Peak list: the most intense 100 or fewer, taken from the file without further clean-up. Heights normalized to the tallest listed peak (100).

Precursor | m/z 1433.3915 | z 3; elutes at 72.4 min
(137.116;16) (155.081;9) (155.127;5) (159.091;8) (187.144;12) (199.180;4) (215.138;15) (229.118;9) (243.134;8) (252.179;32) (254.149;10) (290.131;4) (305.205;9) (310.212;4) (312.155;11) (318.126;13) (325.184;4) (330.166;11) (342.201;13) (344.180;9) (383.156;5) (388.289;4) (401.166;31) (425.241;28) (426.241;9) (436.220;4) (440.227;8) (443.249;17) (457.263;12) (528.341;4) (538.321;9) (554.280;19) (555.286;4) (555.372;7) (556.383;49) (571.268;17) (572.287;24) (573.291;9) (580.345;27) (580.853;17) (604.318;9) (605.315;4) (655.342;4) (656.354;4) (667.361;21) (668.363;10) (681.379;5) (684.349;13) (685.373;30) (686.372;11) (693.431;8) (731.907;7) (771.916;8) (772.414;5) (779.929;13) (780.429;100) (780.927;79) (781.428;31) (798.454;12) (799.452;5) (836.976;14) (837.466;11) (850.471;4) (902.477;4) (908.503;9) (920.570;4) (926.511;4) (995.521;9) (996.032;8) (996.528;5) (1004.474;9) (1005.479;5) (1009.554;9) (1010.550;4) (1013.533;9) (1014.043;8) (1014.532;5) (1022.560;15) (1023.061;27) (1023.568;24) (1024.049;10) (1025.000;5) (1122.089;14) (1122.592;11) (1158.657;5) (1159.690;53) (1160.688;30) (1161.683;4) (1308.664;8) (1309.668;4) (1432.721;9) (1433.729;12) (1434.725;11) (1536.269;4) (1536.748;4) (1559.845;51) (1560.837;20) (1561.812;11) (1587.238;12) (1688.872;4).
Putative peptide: LDLTLEIQTVGEQENGDEAPGVWMIPTSDPAANLHPAK[+8.0142]PK[+8.0142] 0.98
Elemental formula: C176[13C]12H297N45[15N]4O63S
Mass error: -0.5 ppm
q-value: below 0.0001
From protein: DNA-dependent protein kinase catalytic subunit (PRKDC, P78527)
Taxon: Homo sapiens
Order taken from the database: L1-D2, L5-E6, T9-A19, P20-V22, S28-D29, P30-A32, N33-L34, P36-A37
Peak identities: y(1)-H2O (137.116), int. PG (155.081), y(1) (155.127), imm(W) (159.091), int. LT-CO (187.144), int. LT (215.138), b(2) (229.118), int. LE (243.134), y(2) (252.179), int. PGV (254.149), int. WM-CO (290.131), int. PAK[+8.0142] (305.205), int. DLT-H2O (312.155), int. WM (318.126), int. APGV (325.184), int. DLT (330.166), b(3) (342.201), int. TLE (344.180), y(3) (388.289), int. PTSD (401.166), b(4)-H2O (425.241), b(4)-H2O 13C (426.241), int. PGVW (440.227), b(4) (443.249), int. LTLE (457.263), b(5)-H2O (538.321), y(5) (556.383), int. PGVWM (571.268), y(11)++ (580.345), int. PAANLH (604.318), b(6)-H2O (667.361), b(6)-H2O 13C (668.363), y(13)++ (681.379), int. PGVWMI (684.349), b(6) (685.373), b(6) 13C (686.372), y(6) (693.431), y(14)++ (731.907), y(15)-NH3++ (771.916), y(15)-NH3++ 13C (772.414), y(15)++ (780.429), y(15)++ 13C (780.927), y(15)++ 13C2 (781.428), b(7) (798.454), b(7) 13C (799.452), y(16)++ (836.976), y(17)++ (902.477), b(8)-H2O (908.503), y(8) (920.570), b(8) (926.511), y(18)++ (995.521), b(9)-H2O (1009.554), b(9)-H2O 13C (1010.550), y(21)++ (1122.089), y(21)++ 13C (1122.592), y(11) (1159.690), y(11) 13C (1160.688), y(11) 13C2 (1161.683), y(15) (1559.845), y(15) 13C (1560.837)

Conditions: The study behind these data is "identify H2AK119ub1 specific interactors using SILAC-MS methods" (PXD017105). The sample was prepared from Homo sapiens. Conditions of this sample: strain: HEK293T; material: nuclear extract pull-down; extract: mononucleosome pull-down, in-gel digest; bait: H2AK119ub1 mononucleosome and unmodified H2A mononucleosome mixed. For digestion, trypsin was used. MS instrument: Q Exactive | fragmentation: HCD.